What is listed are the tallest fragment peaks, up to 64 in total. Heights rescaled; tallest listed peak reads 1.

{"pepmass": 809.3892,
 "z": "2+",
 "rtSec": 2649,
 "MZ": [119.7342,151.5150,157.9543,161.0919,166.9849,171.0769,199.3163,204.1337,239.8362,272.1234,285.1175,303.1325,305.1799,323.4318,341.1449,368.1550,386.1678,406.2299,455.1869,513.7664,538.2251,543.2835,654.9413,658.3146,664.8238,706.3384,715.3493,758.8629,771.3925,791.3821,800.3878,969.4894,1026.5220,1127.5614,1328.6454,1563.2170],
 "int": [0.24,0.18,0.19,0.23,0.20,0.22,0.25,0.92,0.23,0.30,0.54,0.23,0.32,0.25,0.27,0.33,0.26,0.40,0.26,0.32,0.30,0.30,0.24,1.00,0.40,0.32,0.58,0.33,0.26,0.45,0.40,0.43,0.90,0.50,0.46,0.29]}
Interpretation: TSTGGSTGPTIDHTTGK
Est. probability: 99%
Calculated mass: 1616.7642 Da; Cleavages seen: 12 of 16; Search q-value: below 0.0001; From protein: MAM and LDL-receptor class A domain-containing protein 1 (TRIADDRAFT_59472, B3S5T8); Observed mass: 1616.764 Da; Stretches of unproven order: G4-S6, P9-T10, G16-K17
What each peak is: {"y2": 204.13, "y3": 305.18, "y4": 406.23, "y5": 543.28, "y6": 658.31, "y7": 771.39, "y9": 969.49, "y10": 1026.52, "y10++": 513.77, "y11": 1127.56, "y14": 1328.65, "y14++": 664.82, "y15++": 715.35, "y16++": 758.86, "y15-H2O++": 706.34, "b2-H2O": 171.08, "b3-H2O": 272.12, "b5-H2O": 386.17, "a2": 161.09, "p-H2O++": 800.39, "internal DHTT": 455.19}

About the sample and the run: Sample source (organism): Trichoplax sp. H2. Recorded for this sample: material: whole animals. Proteins were subjected to digestion with trypsin. For these measurements the instrument was Q Exactive and fragmentation was done by HCD.